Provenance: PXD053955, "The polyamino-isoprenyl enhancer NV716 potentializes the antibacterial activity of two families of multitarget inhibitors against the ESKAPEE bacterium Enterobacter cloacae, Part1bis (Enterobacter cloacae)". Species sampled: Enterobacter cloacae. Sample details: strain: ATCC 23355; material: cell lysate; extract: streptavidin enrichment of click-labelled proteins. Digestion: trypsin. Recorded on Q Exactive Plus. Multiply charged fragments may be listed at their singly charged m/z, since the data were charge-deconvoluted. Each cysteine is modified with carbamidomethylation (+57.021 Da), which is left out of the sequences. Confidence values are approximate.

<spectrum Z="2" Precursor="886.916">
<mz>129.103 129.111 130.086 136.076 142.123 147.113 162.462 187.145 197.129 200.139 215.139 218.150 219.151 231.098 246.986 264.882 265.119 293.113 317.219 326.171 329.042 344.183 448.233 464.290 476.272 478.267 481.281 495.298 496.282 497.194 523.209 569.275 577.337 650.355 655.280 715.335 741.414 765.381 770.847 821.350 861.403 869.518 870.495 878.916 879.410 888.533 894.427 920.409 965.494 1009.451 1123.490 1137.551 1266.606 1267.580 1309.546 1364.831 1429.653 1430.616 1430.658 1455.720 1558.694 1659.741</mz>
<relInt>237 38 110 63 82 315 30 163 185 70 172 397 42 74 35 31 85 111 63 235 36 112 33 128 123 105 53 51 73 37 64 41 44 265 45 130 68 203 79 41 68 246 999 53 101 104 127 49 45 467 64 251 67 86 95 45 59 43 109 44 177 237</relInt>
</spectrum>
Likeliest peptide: ITEYEKDEN(+0.98)GEFVAK
How sure: 0.99
Mods: deamidation on N9; Molecular formula: C78H117N17O30; Calculated monoisotopic mass: 1771.8152 Da; Share of listed intensity explained: 65%; Bonds covered: 13 of 14; Protein match: DNA-directed RNA polymerase subunit beta' (rpoC, A0A7H8UAG5); Location: 552-566; Organism: Enterobacter cloacae
Fragment ions:
| m/z | ion |
|---|---|
| 129.103 | y1-H2O |
| 130.086 | y1-NH3 |
| 136.076 | imm Y |
| 147.113 | y1 |
| 187.145 | a2 |
| 197.129 | b2-H2O |
| 200.139 | y2-H2O |
| 215.139 | b2 |
| 218.150 | y2 |
| 219.151 | y2 M+1 |
| 231.098 | internal TE |
| 265.119 | internal EY-CO |
| 293.113 | internal EY |
| 317.219 | y3 |
| 326.171 | b3-H2O |
| 344.183 | b3 |
| 464.290 | y4 |
| 523.209 | internal TEYE |
| 569.275 | y10^2 |
| 650.355 | y6 |
| 655.280 | b11^2 |
| 715.335 | y12^2 |
| 765.381 | y7 |
| 770.847 | y13-H2O^2 |
| 861.403 | b7-H2O |
| 879.410 | b7 |
| 894.427 | y8 |
| 1009.451 | y9 |
| 1123.490 | b9 |
| 1137.551 | y10 |
| 1266.606 | y11 |
| 1309.546 | b11 |
| 1429.653 | y12 |
| 1558.694 | y13 |
| 1659.741 | y14 |